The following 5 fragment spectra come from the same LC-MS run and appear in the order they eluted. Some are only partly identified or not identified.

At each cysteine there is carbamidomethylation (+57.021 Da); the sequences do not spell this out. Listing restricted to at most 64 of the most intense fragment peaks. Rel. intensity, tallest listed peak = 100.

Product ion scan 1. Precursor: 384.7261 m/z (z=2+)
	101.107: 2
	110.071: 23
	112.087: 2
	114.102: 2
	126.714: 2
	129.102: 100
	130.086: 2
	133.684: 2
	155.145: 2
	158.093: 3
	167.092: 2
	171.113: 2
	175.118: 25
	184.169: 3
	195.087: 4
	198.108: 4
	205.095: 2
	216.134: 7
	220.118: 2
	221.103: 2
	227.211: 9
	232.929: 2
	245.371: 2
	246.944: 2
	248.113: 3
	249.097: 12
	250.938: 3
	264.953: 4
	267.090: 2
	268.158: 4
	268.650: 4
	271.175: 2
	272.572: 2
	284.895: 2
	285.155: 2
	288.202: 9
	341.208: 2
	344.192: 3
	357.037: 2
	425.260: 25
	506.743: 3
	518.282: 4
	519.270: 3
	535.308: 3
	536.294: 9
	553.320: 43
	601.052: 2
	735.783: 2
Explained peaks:
* 175.118 = y1 +R
* 288.202 = y2 +L
* 425.260 = y3 +H
* 553.320 = y5 +GA
* 216.134 = b2 +KS
* 344.192 = b4 +GA
* 158.093 = y1-NH3
* 271.175 = y2-NH3
* 536.294 = y5-NH3
* 268.650 = y5-NH3++
* 101.107 = a1
* 110.071 = immonium H
* 112.087 = immonium R-NH3
Best candidate: KSGAHLR
Confidence in the match: 0.98
Runners-up: none
PTMs: none | Precursor error: -3.3 ppm | Explained intensity: 44% | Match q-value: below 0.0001 | Protein match: Cartilage acidic protein 1 (CRTAC1, Q9NQ79) | Residues: 469-475 | Residues whose order the peaks leave open: K1-S2, G3-A4

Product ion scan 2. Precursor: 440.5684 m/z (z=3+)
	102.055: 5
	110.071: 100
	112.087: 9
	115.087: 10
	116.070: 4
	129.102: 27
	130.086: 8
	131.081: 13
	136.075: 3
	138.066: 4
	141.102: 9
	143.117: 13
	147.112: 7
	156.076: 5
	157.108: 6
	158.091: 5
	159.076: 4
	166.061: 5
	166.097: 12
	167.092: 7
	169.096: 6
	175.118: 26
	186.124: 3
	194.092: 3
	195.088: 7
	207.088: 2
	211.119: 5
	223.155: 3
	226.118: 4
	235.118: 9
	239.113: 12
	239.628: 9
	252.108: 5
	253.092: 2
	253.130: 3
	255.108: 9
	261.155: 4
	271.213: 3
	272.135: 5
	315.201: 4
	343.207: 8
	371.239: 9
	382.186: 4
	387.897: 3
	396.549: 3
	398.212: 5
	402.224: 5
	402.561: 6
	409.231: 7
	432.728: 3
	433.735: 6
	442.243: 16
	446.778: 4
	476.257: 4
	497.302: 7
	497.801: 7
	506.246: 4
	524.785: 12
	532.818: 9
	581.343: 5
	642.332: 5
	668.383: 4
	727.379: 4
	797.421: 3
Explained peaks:
* 175.118 = y1 +R
* 371.239 = y3 +PV
* 186.124 = y3++
* 343.207 = y6++ +GTR
* 476.257 = y8++ +HE
* 524.785 = y9++ +P
* 402.224 = y10+++ +R
* 272.135 = b2 +DR
* 506.246 = b4 +PH
* 157.108 = y1-H2O
* 158.091 = y1-NH3
* 668.383 = y6-NH3
* 797.421 = y7-NH3
* 255.108 = b2-NH3
* 102.055 = immonium E
* 110.071 = immonium H
* 112.087 = immonium R-NH3
* 402.561 = y10+++ isotope
Best candidate: DRPHEGTRPVR
Confidence in the match: 0.99
Runners-up: none
PTMs: none | Precursor error: -1.6 ppm | Explained intensity: 42% | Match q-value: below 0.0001 | Protein match: Coronin-1A (CORO1A, P31146) | Residues: 215-225 | Residues whose order the peaks leave open: G6-R8, P9-V10

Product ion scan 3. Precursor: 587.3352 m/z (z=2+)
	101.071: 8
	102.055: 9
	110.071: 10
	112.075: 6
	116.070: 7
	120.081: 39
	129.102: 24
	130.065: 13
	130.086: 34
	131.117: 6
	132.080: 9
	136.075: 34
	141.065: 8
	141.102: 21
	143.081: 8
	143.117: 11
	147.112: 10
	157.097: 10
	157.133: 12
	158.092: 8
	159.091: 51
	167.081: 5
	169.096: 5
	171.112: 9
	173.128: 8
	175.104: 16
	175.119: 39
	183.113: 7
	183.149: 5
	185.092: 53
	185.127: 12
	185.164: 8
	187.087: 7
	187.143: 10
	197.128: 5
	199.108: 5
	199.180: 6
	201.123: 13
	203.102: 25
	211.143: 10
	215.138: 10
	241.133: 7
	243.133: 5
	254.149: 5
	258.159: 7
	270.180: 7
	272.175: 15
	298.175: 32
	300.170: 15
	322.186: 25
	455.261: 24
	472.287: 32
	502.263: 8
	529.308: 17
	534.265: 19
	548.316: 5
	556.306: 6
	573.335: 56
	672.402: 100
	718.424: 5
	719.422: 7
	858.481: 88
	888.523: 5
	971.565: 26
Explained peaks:
* 175.119 = y1 +R
* 472.287 = y4 +PSI
* 573.335 = y5 +T
* 672.402 = y6 +V
* 858.481 = y7 +W
* 971.565 = y8 +L
* 203.102 = b2 +TT
* 502.263 = b4 +LW
* 158.092 = y1-NH3
* 455.261 = y4-NH3
* 556.306 = y5-NH3
* 185.092 = b2-H2O
* 298.175 = b3-H2O
* 171.112 = internal-TP-CO
* 173.128 = internal-VT-CO
* 183.113 = internal-VT-H2O
* 187.143 = internal-TL-CO
* 197.128 = internal-TL-H2O
* 199.108 = internal-TP
* 201.123 = internal-VT
* 215.138 = internal-TL
* 272.175 = internal-LW-CO
* 300.170 = internal-LW
* 159.091 = immonium W
Best candidate: TTLWVTPSIR
Confidence in the match: 0.99
Runners-up: none
PTMs: none | Precursor error: +0.4 ppm | Explained intensity: 58% | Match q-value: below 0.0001 | Protein match: Mucin-5B (MUC5B, Q9HC84) | Residues: 1466-1475 | Residues whose order the peaks leave open: P7-I9

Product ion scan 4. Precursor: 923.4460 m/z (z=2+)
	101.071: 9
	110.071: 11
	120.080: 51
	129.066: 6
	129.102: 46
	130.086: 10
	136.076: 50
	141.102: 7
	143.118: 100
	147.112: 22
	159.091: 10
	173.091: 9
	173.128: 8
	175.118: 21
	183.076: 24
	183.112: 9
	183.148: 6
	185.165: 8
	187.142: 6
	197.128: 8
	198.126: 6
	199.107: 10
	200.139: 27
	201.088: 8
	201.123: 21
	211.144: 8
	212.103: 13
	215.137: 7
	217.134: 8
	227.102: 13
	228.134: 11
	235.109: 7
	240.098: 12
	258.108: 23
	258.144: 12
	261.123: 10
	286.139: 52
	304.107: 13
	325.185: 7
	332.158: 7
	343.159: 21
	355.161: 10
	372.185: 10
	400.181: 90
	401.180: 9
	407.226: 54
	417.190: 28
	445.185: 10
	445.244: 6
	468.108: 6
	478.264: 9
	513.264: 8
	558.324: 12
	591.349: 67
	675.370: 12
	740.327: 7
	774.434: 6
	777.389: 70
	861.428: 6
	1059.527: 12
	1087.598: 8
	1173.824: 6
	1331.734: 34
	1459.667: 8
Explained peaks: nothing assigned
Best candidate: unknown

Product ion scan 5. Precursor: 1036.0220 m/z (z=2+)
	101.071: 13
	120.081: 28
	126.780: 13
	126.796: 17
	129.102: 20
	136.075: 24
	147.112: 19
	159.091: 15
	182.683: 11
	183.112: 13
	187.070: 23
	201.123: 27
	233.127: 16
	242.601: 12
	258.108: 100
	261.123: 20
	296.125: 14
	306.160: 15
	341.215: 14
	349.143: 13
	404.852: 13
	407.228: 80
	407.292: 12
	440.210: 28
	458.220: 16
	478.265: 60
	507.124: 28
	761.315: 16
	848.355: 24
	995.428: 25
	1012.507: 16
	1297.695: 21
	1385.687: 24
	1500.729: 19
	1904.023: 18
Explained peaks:
* 147.112 = y1 +K
* 407.228 = y3 +PY
* 478.265 = y4 +A
* 1500.729 = y14
* 187.070 = b2 +AD
* 258.108 = b3 +A
* 458.220 = b5 +VT
* 129.102 = y1-H2O
* 440.210 = b5-H2O
* 183.112 = internal-VT-H2O
* 201.123 = internal-VT
* 233.127 = internal-PY-CO
* 261.123 = internal-PY
* 120.081 = immonium F
* 136.075 = immonium Y
Best candidate: ADAVTLDGGFIYEAGLAPYK
Confidence in the match: 0.90
Runners-up: none
PTMs: none | Precursor error: -0.7 ppm | Explained intensity: 60% | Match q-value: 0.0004 | Protein match: Lactotransferrin (LTF, P02788) | Residues: 73-92 | Residues whose order the peaks leave open: A1-D2, V4-T5, D7-L16, P18-Y19

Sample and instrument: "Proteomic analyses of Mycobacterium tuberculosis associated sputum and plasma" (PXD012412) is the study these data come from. The study covers Mycobacterium tuberculosis and Homo sapiens. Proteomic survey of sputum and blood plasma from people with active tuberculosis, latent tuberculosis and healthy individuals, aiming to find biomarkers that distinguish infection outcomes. Sample details: extract: FASP tryptic digest. Peptides were produced with trypsin as the protease. Which instrument and fragmentation? Q Exactive and HCD.